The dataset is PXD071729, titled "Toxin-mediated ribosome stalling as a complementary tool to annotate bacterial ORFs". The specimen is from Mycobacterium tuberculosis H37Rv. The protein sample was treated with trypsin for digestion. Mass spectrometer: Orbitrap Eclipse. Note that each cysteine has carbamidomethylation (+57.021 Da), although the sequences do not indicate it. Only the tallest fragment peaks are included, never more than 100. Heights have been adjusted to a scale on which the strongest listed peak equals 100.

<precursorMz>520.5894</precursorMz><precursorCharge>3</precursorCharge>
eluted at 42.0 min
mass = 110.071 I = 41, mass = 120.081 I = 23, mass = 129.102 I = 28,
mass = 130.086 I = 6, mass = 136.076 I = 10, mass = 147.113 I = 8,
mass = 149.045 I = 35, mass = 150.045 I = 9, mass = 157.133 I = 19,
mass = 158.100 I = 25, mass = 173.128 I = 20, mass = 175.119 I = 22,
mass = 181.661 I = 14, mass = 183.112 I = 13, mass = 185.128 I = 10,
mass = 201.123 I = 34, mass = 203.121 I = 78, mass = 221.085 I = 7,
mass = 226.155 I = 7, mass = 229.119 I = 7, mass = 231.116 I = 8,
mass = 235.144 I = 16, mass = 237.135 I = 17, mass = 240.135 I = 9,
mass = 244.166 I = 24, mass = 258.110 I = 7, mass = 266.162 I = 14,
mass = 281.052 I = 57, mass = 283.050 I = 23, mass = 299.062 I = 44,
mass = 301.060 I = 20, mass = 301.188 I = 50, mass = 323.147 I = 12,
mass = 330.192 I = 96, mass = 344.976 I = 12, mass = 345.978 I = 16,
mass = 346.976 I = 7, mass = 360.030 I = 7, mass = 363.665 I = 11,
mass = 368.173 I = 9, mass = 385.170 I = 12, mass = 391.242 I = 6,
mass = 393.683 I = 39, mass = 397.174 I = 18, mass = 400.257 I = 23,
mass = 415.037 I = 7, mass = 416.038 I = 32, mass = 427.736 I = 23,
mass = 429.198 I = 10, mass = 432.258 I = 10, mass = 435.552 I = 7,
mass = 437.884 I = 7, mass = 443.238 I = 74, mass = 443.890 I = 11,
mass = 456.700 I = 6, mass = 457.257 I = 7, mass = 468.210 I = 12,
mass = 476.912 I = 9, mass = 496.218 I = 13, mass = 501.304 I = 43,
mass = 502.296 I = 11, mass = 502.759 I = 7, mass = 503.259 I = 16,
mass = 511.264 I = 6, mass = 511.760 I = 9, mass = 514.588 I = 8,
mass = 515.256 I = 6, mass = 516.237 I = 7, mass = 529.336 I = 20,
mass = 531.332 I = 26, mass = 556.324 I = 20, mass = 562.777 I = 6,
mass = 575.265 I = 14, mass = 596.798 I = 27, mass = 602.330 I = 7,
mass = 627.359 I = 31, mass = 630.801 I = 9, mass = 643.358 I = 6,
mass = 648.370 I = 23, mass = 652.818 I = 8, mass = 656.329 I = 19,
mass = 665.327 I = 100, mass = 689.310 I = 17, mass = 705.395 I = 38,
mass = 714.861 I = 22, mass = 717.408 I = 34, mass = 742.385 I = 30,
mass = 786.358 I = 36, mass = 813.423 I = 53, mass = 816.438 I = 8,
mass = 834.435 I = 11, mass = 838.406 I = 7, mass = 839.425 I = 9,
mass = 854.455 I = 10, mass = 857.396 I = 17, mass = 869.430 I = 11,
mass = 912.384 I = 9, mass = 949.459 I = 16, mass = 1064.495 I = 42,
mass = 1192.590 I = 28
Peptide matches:
#1 MVHKDDEGFTVGPK | high, 99%
Chemical formula: C68H106N18O22S; Calculated monoisotopic mass: 1558.7450 Da; Precursor error: +0.9 ppm; Source protein: Probable acyl-CoA dehydrogenase FadE25 (fadE25, P9WQG1); Protein positions: 194-207; Taxon: Mycobacterium tuberculosis; Precursor neutral mass: 1558.746 Da
Interpreted peaks: 665.327 is y12^2+; 203.121 is a2; 301.188 is y3; 501.304 is y5; 1064.495 is y10; 110.071 is immonium H; 705.395 is y7; 129.102 is y1-H2O; 1192.590 is y11; 596.798 is y11^2+; 244.166 is y2; 120.081 is immonium F; 400.257 is y4; 648.370 is y6; 714.861 is y13^2+; 656.329 is y12-H2O^2+; 949.459 is y9; 496.218 is int HKDD; 443.890 is y12^3+; 363.665 is b6^2+; 834.435 is y8; 368.173 is b3; 476.912 is y13^3+; 912.384 is b8; 231.116 is b2; 147.113 is y1; 816.438 is y8-H2O; 514.588 is prec-H2O^3+; 226.155 is y2-H2O; 130.086 is y1-NH3; 456.700 is b8^2+